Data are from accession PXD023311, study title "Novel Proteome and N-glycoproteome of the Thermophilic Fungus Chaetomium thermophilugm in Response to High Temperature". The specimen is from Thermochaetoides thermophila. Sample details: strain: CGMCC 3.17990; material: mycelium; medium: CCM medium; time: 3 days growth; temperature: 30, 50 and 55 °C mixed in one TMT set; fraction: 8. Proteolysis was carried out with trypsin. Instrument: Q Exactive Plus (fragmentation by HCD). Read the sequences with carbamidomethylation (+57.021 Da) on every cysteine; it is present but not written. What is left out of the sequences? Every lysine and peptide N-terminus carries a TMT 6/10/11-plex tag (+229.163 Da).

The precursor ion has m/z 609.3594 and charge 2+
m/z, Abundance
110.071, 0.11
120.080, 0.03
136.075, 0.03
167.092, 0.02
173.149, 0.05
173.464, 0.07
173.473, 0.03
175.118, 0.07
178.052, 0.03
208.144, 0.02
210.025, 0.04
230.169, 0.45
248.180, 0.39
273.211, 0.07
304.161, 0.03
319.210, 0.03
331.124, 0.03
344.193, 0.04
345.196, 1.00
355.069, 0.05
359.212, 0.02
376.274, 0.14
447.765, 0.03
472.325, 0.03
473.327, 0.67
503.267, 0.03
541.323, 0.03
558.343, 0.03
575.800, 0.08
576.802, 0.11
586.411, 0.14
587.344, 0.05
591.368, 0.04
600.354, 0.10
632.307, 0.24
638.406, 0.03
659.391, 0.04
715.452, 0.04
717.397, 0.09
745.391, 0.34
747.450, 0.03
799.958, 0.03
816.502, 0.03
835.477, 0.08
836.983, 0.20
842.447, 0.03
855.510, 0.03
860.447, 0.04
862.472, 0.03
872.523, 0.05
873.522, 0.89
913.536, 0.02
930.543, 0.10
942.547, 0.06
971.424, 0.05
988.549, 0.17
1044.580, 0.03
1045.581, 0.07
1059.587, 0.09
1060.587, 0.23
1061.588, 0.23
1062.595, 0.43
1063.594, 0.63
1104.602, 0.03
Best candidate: N[Deamidated]GTELPK
Match confidence: almost certain, 99%
Modifications: deamidation on N1
Monoisotopic mass: 1216.7069 Da
Protein: Serine-type endopeptidase-like protein (CTHT_0039850, G0S8P3)
Location: 780-786
Measured neutral mass: 1216.704 Da
Annotated peaks: 230.169 = intact tag; 345.196 = b1; 376.274 = y1; 473.327 = y2; 503.267 = b3; 586.411 = y3; 600.354 = precursor-H2O++; 632.307 = b4; 715.452 = y4; 717.397 = a5; 745.391 = b5; 816.502 = y5; 842.447 = b6; 855.510 = y6-H2O; 873.522 = y6